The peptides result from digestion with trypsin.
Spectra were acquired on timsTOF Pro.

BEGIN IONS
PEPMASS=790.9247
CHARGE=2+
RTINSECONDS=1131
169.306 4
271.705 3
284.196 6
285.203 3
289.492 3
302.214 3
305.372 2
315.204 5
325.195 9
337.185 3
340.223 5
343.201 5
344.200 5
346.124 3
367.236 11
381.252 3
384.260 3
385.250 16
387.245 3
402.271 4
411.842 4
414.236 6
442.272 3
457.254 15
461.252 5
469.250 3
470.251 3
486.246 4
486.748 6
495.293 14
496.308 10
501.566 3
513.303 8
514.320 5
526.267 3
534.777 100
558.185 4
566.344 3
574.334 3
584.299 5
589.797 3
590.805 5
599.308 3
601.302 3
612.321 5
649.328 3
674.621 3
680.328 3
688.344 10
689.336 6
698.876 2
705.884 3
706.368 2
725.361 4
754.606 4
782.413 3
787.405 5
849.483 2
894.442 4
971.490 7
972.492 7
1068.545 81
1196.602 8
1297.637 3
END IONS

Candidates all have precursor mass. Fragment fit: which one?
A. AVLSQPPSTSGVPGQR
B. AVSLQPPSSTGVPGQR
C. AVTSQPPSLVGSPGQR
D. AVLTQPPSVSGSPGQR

Choice D, AVLTQPPSVSGSPGQR.

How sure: secure
Fragment annotation: y4 (457.254), y6 +GS (601.302), y7 +S (688.344), y8 +V (787.405), y10 +PS (971.490), y10^2 (486.246), y11 +P (1068.545), y11^2 (534.777), y12 +Q (1196.602), y13 +T (1297.637), y13^2 (649.328), y14^2 +L (705.884), b3 +AVL (284.196), b4 +T (385.250), b5 +Q (513.303), y5-18 (526.267), y12-18^2 (589.797), b4-18 (367.236), b5-18 (495.293), parent-17^2 (782.413), y10+i (972.492)